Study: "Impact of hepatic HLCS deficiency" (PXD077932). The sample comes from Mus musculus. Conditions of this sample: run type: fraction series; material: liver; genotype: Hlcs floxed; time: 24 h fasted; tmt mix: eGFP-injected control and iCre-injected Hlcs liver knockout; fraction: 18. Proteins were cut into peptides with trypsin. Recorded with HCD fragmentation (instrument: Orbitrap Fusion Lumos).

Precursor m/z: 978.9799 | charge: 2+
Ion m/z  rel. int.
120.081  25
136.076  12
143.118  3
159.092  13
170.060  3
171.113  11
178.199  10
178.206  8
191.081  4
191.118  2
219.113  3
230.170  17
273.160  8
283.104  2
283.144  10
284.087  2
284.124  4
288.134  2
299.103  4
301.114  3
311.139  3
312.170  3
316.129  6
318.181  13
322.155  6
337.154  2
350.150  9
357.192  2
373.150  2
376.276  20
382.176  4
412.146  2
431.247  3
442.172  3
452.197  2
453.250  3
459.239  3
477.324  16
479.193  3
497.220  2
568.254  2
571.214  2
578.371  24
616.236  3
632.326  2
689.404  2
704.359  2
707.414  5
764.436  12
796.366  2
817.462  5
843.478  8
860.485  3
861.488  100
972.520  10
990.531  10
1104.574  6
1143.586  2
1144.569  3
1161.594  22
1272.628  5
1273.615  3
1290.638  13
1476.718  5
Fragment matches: 376.276 [y1], 477.324 [y2], 578.371 [y3], 707.414 [y4], 764.436 [y5], 861.488 [y6], 990.531 [y7], 1104.574 [y8], 1161.594 [y9], 1290.638 [y10], 1476.718 [y11], 171.113 [b2], 318.181 [b3], 796.366 [b6], 689.404 [y4-H2O], 843.478 [y6-H2O], 972.520 [y7-H2O], 1143.586 [y9-H2O], 1144.569 [y9-NH3], 1272.628 [y10-H2O], 1273.615 [y10-NH3], 143.118 [a2], 191.118 [int(AF-CO)], 219.113 [int(AF)], 283.104 [int(EGN-H2O)], 283.144 [int(FY-CO)], 284.124 [int(EPG)], 288.134 [int(WE-CO)], 301.114 [int(EGN)], 311.139 [int(FY)], 316.129 [int(WE)], 322.155 [int(YW-CO)], 350.150 [int(YW)], 373.150 [int(WEG)], 382.176 [int(AFY)], 479.193 [int(YWE)], 497.220 [int(FYW)], 568.254 [int(AFYW)], 120.081 [immonium F], 136.076 [immonium Y], 159.092 [immonium W], 230.170 [tag ion]
Shortlist:
* VAFYWEGNEPGETTK[+229.1629] [0.99]
Mods: a TMT 6/10/11-plex tag on K15; Molecular formula: C87[13C]4H130N19[15N]O28; Calculated monoisotopic mass: 1955.9468 Da; Matched intensity: 85%; Bonds covered: 13 of 14; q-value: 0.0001